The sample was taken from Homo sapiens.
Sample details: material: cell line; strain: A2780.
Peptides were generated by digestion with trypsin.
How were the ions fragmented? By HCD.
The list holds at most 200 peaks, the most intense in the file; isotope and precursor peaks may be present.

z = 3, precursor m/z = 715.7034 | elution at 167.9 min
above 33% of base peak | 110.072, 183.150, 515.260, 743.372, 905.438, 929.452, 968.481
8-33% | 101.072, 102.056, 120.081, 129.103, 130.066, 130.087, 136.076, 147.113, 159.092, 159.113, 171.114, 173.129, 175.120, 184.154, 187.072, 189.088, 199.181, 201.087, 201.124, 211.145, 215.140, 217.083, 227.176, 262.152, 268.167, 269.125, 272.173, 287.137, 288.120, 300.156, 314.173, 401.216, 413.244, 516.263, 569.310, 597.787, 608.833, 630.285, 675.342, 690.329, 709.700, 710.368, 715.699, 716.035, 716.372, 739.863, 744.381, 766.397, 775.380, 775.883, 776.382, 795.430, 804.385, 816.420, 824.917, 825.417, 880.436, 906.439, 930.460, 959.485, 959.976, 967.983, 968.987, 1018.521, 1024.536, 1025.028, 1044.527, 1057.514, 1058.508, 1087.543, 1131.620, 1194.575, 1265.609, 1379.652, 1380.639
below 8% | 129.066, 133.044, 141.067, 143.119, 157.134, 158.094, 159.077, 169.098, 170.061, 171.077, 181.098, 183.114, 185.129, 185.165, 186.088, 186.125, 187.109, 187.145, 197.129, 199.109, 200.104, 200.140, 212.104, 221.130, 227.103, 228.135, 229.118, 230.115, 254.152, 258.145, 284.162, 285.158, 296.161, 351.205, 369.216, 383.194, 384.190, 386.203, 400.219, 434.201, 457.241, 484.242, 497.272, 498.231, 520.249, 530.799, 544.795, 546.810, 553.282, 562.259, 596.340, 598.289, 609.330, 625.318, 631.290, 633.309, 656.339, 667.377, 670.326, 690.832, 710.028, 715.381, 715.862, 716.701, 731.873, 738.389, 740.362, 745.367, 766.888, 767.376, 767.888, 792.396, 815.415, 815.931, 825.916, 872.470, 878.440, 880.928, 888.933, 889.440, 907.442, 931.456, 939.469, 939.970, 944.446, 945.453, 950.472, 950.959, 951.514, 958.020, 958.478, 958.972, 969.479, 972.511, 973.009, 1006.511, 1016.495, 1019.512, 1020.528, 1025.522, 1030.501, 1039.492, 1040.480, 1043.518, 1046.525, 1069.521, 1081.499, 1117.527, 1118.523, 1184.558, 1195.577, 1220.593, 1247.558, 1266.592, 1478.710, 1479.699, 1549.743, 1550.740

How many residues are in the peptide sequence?
Its length is 19 residues.

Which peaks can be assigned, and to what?
- y1 +R, 175.120
- y3 +PE, 401.216
- y4 +N, 515.260
- y5 +D, 630.285
- y6 +L, 743.372
- y7 +W, 929.452
- y8 +Q, 1057.514
- y9 +H, 1194.575
- y9++, 597.787
- y10 +A, 1265.609
- y10++, 633.309
- y11 +N, 1379.652
- y11++, 690.329
- y12 +V, 1478.710
- y12++, 739.863
- y13 +A, 1549.743
- y13++, 775.380
- y14++ +V, 824.917
- y15++ +Q, 888.933
- y16++ +T, 939.469
- y17++ +G, 967.983
- y18++ +L, 1024.536
- b2 +PL, 211.145
- b3 +G, 268.167
- b4 +T, 369.216
- b5 +Q, 497.272
- b6 +V, 596.340
- b7 +A, 667.377
- b11++, 544.795
- b12++ +Q, 608.833
- b15++ +WLD, 815.931
- y1-NH3, 158.094
- y2-NH3, 287.137
- y3-NH3, 384.190
- y4-NH3, 498.231
- y8-H2O, 1039.492
- y8-NH3, 1040.480
- y8-H2O++, 520.249
- y15-NH3++, 880.436
- b4-H2O, 351.205
- a2, 183.150
- precursor-H2O+++, 709.700
- precursor+++, 715.699
- GT-H2O internal, 141.067
- LG-CO internal, 143.119
- GT internal, 159.077
- LG internal, 171.114
- NA internal, 186.088
- PE-CO internal, 199.109
- QV-CO internal, 200.140
- LD-CO internal, 201.124
- NP internal, 212.104
- PE internal, 227.103
- QV internal, 228.135
- LD internal, 229.118
- TQ internal, 230.115
- AVN internal, 285.158
- GTQV internal, 386.203
- LGTQ internal, 400.219
- immonium Q, 101.072
- immonium E, 102.056
- immonium H, 110.072
- immonium W, 159.092
- a2 isotope, 184.154
- y4 isotope, 516.263
- y9++ isotope, 598.289
- b12++ isotope, 609.330
- y5 isotope, 631.290
- y11++ isotope, 690.832
- precursor-H2O+++ isotope, 710.028
- precursor-H2O+++ 2nd isotope, 710.368
- precursor+++ isotope, 716.035
- precursor+++ 2nd isotope, 716.372
- precursor+++ 3rd isotope, 716.701
- y12++ isotope, 740.362
- y6 isotope, 744.381
- y13++ isotope, 775.883
- y13++ 2nd isotope, 776.382
- y14++ isotope, 825.417
- y14++ 2nd isotope, 825.916
- y15++ isotope, 889.440
- y7 isotope, 930.460
- y7 2nd isotope, 931.456
- y16++ isotope, 939.970
- y17++ isotope, 968.481
- y17++ 2nd isotope, 968.987
- y9 isotope, 1195.577
- y13 isotope, 1550.740

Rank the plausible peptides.
PLGTQVAVNAHQWLDNPER, probability 99%

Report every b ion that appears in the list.
b2, b3, b4, b5, b6, b7, b11, b12 and b15.

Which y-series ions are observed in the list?
y1, y3, y4, y5, y6, y7, y8, y9, y10, y11, y12, y13, y14, y15, y16, y17 and y18.